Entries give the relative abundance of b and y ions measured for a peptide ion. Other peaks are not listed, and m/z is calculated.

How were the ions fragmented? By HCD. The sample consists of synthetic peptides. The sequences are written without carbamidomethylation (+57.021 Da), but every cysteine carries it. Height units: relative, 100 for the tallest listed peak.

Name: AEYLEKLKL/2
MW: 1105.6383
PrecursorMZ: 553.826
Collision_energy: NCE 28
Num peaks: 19
132.102 9 y1
201.087 91 b2
260.197 23 y2
364.150 43 b3
372.255 3 y6^2+
373.281 9 y3
453.787 100 y7^2+
477.234 8 b4
488.279 10 b8^2+
501.376 18 y4
518.308 21 y8^2+
606.277 7 b5
630.419 43 y5
734.372 3 b6
743.503 41 y6
847.456 19 b7
906.566 60 y7
975.551 4 b8
1035.609 3 y8

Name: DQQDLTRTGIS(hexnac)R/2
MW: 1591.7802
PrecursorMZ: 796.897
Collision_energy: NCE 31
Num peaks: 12
175.119 7 y1
244.093 3 b2
487.178 2 b4
553.812 35 y8^2+
611.325 3 y9^2+
635.336 2 y4
675.355 2 y10^2+
736.384 3 y5
739.384 100 y11^2+
857.411 2 b7
1128.564 1 b10
1418.676 4 b11

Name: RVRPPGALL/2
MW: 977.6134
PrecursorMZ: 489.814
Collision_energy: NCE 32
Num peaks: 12
132.102 46 y1
245.186 50 y2
256.177 4 b2
332.206 17 b6^2+
367.725 35 b7^2+
412.278 31 b3
424.267 56 b8^2+
470.297 10 y5
567.350 100 y6
723.451 21 y7
734.442 6 b7
822.520 50 y8

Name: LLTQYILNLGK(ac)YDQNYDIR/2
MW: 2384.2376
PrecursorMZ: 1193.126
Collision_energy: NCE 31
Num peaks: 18
175.119 15 y1
227.175 17 b2
288.203 81 y2
328.223 5 b3
403.230 8 y3
456.282 5 b4
566.293 6 y4
619.345 32 b5
732.429 16 b6
808.395 47 y6
923.422 15 y7
1086.485 48 y8
1256.591 19 y9
1313.612 100 y10
1426.696 31 y11
1540.739 55 y12
1653.823 48 y13
1766.907 16 y14

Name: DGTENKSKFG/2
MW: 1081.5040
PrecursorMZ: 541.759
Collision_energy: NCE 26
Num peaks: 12
173.056 15 b2
223.108 92 y2
274.103 15 b3
430.709 15 b8^2+
455.735 46 y8^2+
484.246 46 y9^2+
504.243 100 b9^2+
680.373 15 y6
732.316 23 b7
809.415 23 y7
860.411 69 b8
910.463 46 y8

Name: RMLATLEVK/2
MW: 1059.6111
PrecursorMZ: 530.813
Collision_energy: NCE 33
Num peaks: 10
147.113 34 y1
246.181 29 y2
375.224 2 y3
401.233 1 b3
408.226 1 b7^2+
472.270 4 b4
573.318 18 b5
686.402 26 b6
815.444 100 b7
914.513 14 b8

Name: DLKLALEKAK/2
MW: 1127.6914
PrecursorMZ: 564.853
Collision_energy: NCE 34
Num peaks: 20
147.113 29 y1
218.150 28 y2
229.118 11 b2
346.245 21 y3
357.213 11 b3
386.750 1 y7^2+
450.797 72 y8^2+
470.297 35 b4
475.287 16 y4
491.800 4 b9^2+
507.340 34 y9^2+
541.334 15 b5
588.372 28 y5
654.419 5 b6
659.409 87 y6
772.493 100 y7
783.461 5 b7
900.588 21 y8
911.556 3 b8
982.593 5 b9

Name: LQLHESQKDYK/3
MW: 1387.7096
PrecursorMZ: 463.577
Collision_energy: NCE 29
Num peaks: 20
147.113 23 y1
242.150 40 b2
310.176 100 y2
355.234 3 b3
384.698 2 y6^2+
425.203 11 y3
449.219 2 y7^2+
482.764 1 b8^2+
492.293 3 b4
517.749 62 y8^2+
540.278 31 b9^2+
553.298 8 y4
574.291 70 y9^2+
621.809 5 b10^2+
638.320 23 y10^2+
681.357 4 y5
768.389 17 y6
836.426 3 b7
897.431 30 y7
1034.490 8 y8

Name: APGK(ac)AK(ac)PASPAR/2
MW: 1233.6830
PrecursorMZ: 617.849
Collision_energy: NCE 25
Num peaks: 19
169.097 7 b2
175.119 7 y1
226.119 1 b3
343.209 13 y3
396.224 33 b4
430.241 9 y4
467.261 16 b5
505.293 5 y9^2+
533.804 19 y10^2+
582.330 94 y11^2+
598.331 100 y6
637.367 53 b6
768.436 30 y7
805.457 4 b8
839.473 53 y8
892.489 7 b9
1009.579 4 y9
1060.579 4 b11
1066.600 22 y10

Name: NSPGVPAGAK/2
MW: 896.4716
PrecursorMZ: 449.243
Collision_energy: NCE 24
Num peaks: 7
202.082 19 b2
348.706 100 y8^2+
392.222 6 y9^2+
443.261 11 y5
542.330 1 y6
599.351 5 y7
696.404 41 y8

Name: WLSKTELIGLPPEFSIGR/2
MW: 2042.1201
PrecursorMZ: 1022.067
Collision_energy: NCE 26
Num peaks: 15
175.119 4 y1
515.298 4 b4
616.345 4 b5
745.388 4 b6
858.472 12 b7
872.486 12 y16^2+
902.473 100 y8
971.556 29 b8
1015.557 8 y9
1028.578 8 b9
1072.579 42 y10
1141.662 54 b10
1185.663 12 y11
1298.747 8 y12
1528.837 4 y14

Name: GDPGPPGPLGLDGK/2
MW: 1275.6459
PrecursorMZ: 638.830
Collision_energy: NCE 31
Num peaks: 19
147.113 1 y1
173.056 1 b2
204.134 13 y2
270.108 3 b3
319.161 4 y3
327.130 8 b4
424.183 4 b5
427.243 4 y9^2+
475.769 100 y10^2+
489.267 4 y5
504.280 6 y11^2+
552.806 90 y12^2+
699.404 5 y7
756.425 8 y8
853.478 31 y9
950.531 19 y10
958.499 1 b11
1007.552 17 y11
1104.605 2 y12

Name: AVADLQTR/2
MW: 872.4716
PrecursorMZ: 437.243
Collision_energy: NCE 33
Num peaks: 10
171.113 25 b2
175.119 5 y1
242.150 3 b3
276.167 4 y2
357.177 2 b4
404.225 7 y3
517.309 41 y4
632.336 26 y5
703.373 100 y6
802.442 2 y7

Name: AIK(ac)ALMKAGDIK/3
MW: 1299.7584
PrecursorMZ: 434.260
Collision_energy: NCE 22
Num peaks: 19
147.113 5 y1
185.128 10 b2
260.197 32 y2
316.192 1 y6^2+
355.234 8 b3
381.713 1 y7^2+
426.271 3 b4
432.245 2 y4
435.267 1 b8^2+
438.255 2 y8^2+
473.773 9 y9^2+
521.292 17 b10^2+
539.355 3 b5
558.826 100 y10^2+
615.368 11 y11^2+
631.377 2 y6
670.396 2 b6
762.418 1 y7
875.502 2 y8